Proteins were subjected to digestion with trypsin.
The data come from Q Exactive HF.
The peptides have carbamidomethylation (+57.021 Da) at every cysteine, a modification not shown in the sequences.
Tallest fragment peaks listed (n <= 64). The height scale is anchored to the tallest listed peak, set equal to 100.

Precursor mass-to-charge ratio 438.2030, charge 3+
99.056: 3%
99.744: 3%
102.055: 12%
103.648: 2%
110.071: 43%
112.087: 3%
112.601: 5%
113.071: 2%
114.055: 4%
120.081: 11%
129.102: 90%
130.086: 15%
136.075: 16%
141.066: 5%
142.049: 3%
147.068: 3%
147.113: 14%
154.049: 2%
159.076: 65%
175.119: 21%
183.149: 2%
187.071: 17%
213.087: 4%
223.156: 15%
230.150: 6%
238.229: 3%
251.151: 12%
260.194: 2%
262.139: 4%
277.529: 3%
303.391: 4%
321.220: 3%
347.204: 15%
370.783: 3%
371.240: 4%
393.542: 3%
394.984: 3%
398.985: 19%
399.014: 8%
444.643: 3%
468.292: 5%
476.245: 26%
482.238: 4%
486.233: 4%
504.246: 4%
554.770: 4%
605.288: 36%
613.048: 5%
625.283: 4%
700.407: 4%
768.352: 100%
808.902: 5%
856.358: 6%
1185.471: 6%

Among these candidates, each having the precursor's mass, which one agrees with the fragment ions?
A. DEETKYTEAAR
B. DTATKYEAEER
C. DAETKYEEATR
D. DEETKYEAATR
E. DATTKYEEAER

Select C (DAETKYEEATR). A count of matched b and y ions gives 1 for A, 2 for B, 6 for C, 2 for D and 3 for E.

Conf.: very likely
Ion assignments: 175.119 = y(1)+, 347.204 = y(3)+, 476.245 = y(4)+, 605.288 = y(5)+, 768.352 = y(6)+, 187.071 = b(2)+, 554.770 = y(9)-H2O++, 159.076 = a(2)+, 230.150 = int. TK, 102.055 = imm(E), 112.087 = imm(R-NH3), 136.075 = imm(Y)